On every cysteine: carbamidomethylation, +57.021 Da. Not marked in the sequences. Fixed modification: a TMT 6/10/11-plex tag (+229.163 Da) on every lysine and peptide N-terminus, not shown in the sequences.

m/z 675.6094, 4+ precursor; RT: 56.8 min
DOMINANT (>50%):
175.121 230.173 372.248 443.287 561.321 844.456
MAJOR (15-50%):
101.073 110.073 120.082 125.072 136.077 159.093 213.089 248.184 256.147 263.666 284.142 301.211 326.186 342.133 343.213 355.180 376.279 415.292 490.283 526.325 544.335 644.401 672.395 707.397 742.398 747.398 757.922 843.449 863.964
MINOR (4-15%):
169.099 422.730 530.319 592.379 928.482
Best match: AAATQPDGKDTPDEPWAFPAR
Probability: 0.99
PTMs: only the fixed ones
Chemical formula: C115[13C]8H185N29[15N]2O37
Monoisotopic mass: 2698.3757 Da
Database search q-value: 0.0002
Protein match: Staphylococcal nuclease domain-containing protein 1 (Snd1, Q78PY7)
Protein positions: 63-83
Measured neutral mass: 2698.408 Da
Residues the ladder does not order: P6-D10, P12-D13, P19-A20
Peak labels: 101.073 -> Imm-Q; 120.082 -> Imm-F; 159.093 -> Imm-W; 169.099 -> internal PA; 175.121 -> y1; 213.089 -> internal PD; 230.173 -> tag ion; 256.147 -> internal PW-CO; 284.142 -> internal PW; 301.211 -> b1; 326.186 -> y3-NH3; 342.133 -> internal PDE; 343.213 -> y3; 355.180 -> internal PWA; 372.248 -> b2; 415.292 -> a3; 422.730 -> y7 2+; 443.287 -> b3; 490.283 -> y4; 526.325 -> b4-H2O; 530.319 -> internal DGK; 544.335 -> b4; 561.321 -> y5; 644.401 -> a5; 672.395 -> b5; 707.397 -> b10 2+; 742.398 -> internal PDGKD; 747.398 -> y6; 757.922 -> b11 2+; 843.449 -> internal PDGKDT; 844.456 -> y7; 863.964 -> b13 2+; 928.482 -> b14 2+

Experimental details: The sample: organism: Mus musculus; material: skin; treatment: vehicle (propylene glycol, ethanol, water); time: 1 week; fraction: 4. Digestion was done with trypsin. The spectra come from Q Exactive, and fragmentation was by HCD.